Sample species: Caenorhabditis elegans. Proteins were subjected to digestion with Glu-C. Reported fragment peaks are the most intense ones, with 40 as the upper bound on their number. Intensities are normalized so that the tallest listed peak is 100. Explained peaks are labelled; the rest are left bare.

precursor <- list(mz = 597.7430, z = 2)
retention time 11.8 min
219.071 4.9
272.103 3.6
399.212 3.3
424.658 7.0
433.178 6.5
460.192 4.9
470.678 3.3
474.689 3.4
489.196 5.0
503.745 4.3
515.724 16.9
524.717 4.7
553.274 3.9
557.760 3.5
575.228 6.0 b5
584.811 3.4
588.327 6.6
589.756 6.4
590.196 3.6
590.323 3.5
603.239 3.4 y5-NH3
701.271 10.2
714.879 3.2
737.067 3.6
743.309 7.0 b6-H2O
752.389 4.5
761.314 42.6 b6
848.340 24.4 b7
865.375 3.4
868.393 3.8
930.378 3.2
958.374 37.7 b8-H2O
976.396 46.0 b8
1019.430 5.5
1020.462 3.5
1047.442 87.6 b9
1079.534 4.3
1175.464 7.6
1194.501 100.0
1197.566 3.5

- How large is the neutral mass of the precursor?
  It is 1193.471 Da, since (m/z − 1.00728) × 2 gives that value.

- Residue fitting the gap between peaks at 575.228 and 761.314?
  The match is tryptophan (W): gap 186.086, residue mass 186.079.

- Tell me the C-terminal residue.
  That is glutamate (E).

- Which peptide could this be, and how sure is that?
  KSEDDWSQAE
Est. probability: 0.99

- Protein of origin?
  Uncharacterized protein F54F2.9 (F54F2.9, P34454), residues 352 to 361.

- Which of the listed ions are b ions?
  b5, b6, b7, b8 and b9.

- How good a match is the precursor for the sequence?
  Error -10.2 ppm vs. calculated m/z 597.7491.